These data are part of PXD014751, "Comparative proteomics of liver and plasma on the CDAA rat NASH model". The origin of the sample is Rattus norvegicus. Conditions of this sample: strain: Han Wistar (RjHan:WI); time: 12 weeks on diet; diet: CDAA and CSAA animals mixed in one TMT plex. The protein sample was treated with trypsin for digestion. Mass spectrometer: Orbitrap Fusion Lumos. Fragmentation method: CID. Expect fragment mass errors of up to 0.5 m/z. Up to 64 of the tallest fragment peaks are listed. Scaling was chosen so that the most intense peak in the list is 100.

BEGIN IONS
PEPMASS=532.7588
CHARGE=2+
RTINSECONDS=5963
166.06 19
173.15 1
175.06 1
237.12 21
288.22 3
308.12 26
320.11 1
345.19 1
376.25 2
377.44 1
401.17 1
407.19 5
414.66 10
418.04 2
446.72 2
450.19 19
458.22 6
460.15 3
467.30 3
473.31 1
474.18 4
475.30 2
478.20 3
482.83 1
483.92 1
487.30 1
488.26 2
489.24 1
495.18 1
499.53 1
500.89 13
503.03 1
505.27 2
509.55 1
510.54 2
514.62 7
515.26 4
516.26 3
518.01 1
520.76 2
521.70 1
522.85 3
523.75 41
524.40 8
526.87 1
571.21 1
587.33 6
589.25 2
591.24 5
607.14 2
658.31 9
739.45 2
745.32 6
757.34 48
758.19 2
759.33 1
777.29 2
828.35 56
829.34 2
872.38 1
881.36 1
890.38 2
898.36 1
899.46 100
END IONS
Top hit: (+229.16)-DEPSVAAM(+15.99)
Confidence: 0.99
Also possible: none found
Explained intensity: 69%
Bond coverage: 5 of 7
Observed mass: 1063.503 Da
Peptide ends: one end was not made by the enzyme
Residues the ladder does not order: D1-E2, P3-S4
Matched peaks: y1+ +M(+15.99) (166.06) | y2+ +A (237.12) | y3+ +A (308.12) | y4+ +V (407.19) | y6+ +PS (591.24) | b2+ +(+229.16)-DE (474.18) | b4+ +PS (658.31) | b5+ +V (757.34) | b6+ +A (828.35) | b7+ +A (899.46) | p-H2O++ (523.75) | b5+ isotope (758.19) | b6+ isotope (829.34)